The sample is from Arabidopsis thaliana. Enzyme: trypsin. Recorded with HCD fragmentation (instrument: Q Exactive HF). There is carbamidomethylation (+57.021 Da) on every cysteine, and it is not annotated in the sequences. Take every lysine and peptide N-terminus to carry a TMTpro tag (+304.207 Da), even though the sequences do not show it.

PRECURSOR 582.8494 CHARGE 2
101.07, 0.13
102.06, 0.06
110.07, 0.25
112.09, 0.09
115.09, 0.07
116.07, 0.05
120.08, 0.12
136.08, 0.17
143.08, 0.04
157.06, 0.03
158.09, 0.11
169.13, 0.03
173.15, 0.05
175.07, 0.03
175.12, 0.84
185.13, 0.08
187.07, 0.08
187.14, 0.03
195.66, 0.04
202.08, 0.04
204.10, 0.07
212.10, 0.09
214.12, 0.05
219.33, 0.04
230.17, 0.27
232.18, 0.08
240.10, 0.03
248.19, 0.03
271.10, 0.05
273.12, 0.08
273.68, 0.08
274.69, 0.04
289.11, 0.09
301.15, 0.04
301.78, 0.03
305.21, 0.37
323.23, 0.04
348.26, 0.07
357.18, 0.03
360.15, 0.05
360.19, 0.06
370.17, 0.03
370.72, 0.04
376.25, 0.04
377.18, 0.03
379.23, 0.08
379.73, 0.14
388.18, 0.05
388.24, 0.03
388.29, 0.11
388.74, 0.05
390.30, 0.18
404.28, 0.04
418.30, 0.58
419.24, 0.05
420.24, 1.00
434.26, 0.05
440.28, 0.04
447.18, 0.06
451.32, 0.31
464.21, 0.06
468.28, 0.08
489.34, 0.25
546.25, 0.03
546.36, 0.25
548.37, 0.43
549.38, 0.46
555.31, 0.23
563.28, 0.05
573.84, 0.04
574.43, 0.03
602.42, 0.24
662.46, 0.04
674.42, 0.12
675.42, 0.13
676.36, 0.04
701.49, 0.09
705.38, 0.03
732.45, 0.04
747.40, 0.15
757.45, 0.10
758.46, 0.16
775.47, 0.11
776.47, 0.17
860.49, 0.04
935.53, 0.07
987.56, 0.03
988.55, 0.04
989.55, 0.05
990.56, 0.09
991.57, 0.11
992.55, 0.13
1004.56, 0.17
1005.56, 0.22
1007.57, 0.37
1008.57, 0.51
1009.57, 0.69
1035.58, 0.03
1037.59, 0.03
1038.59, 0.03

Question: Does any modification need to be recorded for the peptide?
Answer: No, none to report.

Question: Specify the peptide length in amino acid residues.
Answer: 8 residues.

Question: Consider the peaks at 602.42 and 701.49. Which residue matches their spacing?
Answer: Measured gap 99.07 versus residue mass 99.07: a match to valine (V).

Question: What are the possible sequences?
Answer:
- IAIVSSDR | 99%

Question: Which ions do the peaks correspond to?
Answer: 112.09: R-NH3 immonium, 158.09: y1-NH3, 175.12: y1, 273.12: y2-NH3, 305.21: cleaved tag, 360.15: y3-NH3, 377.18: y3, 390.30: a1, 418.30: b1, 447.18: y4-NH3, 464.21: y4, 489.34: b2, 546.25: y5-NH3, 563.28: y5, 573.84: p-H2O^2, 574.43: a3, 602.42: b3, 676.36: y6, 701.49: b4, 747.40: y7

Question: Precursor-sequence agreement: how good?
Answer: The error is +0.7 ppm relative to the theoretical m/z of 582.8490.